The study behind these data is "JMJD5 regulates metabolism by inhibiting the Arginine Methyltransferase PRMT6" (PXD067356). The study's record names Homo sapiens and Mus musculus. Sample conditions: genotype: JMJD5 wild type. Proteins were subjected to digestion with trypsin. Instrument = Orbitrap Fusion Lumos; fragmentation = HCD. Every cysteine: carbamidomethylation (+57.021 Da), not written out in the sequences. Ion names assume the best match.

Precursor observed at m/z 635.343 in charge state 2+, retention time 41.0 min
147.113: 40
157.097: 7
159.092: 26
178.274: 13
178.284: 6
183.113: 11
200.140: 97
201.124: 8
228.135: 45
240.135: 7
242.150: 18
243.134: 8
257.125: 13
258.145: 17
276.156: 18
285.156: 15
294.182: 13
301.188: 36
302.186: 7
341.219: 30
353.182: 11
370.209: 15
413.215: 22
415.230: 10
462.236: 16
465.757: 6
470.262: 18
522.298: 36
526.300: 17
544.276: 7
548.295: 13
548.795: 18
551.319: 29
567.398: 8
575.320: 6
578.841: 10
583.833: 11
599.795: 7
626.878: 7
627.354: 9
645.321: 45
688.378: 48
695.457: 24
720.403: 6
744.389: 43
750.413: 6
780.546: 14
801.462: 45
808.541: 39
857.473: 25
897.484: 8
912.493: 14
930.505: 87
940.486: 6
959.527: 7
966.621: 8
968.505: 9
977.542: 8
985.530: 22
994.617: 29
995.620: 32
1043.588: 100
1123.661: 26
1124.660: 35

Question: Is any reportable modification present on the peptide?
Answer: Yes, this peptide has carbamylation on the N-terminus.

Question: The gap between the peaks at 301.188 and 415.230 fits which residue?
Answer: Gap of 114.042 observed, consistent with residue mass 114.043 for asparagine (N).

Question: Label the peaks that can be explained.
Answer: [(147.113, "y1"), (157.097, "b1"), (285.156, "b2"), (301.188, "y3"), (341.219, "int QLV"), (370.209, "int QQL"), (413.215, "b3"), (415.230, "y4"), (526.300, "b4"), (544.276, "y5"), (548.295, "y10-H2O^2+"), (645.321, "y6"), (744.389, "y7"), (857.473, "y8"), (968.505, "y9-NH3"), (985.530, "y9")]

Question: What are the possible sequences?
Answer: (carb)-LQQLVTENPGK, probability 90%

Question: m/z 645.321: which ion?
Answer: m/z 645.321 is due to y6, that is, the last 6 residues (TENPGK), charge 1+.

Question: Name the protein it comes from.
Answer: Nucleotidyltransferase MB21D2 (MB21D2, Q8IYB1, Homo sapiens), residues 458 to 468; the same sequence is also encoded elsewhere (other genes: 1).

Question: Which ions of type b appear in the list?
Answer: b1, b2, b3 and b4.

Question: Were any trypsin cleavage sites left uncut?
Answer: No, none.